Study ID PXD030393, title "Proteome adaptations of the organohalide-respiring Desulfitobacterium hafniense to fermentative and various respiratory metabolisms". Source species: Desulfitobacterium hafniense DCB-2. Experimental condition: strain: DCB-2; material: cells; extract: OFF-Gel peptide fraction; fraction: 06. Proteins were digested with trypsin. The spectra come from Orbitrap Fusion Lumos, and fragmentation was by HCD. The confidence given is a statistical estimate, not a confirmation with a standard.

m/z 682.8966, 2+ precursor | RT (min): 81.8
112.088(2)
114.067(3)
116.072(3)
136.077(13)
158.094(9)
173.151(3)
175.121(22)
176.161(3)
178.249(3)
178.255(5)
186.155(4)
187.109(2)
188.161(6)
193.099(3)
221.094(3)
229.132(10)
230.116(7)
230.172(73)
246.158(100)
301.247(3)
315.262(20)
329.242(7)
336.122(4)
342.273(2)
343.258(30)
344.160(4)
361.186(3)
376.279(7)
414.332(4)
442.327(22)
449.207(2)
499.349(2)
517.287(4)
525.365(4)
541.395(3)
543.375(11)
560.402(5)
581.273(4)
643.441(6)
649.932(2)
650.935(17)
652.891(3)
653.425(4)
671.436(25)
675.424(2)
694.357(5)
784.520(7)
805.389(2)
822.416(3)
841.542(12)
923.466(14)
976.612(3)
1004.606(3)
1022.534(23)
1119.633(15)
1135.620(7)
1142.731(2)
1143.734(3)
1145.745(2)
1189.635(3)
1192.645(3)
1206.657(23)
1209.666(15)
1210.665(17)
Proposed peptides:
1) (tmt)-IVTQLGYDAR, probability 99%
PTMs: a TMT 6/10/11-plex tag on the N-terminus
Molecular formula: C58[13C]4H102N15[15N]O18
Precursor error: +9.1 ppm
Matched intensity: 74%
Cleavages seen: 9 of 9
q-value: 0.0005
From protein: Methylenetetrahydrofolate reductase (Dhaf_0077, B8FY41)
Taxon: Desulfitobacterium hafniense
Termini: one end was not made by the enzyme
Assignments:
112.088	imm. R-17
136.077	imm. Y
158.094	y1-17
175.121	y1
193.099	int GY-28
221.094	int GY
229.132	y2-17
230.116	int TQ
230.172	tag ion
246.158	y2
315.262	a1
336.122	int GYD
343.258	b1
344.160	y3-17
361.186	y3
414.332	a2
442.327	b2
449.207	int LGYD
525.365	b3-18
543.375	b3
581.273	y5
643.441	a4
653.425	b4-18
671.436	b4
694.357	y6
784.520	b5
805.389	y7-17
822.416	y7
841.542	b6
923.466	y8
976.612	a7
1004.606	b7
1022.534	y9
1119.633	b8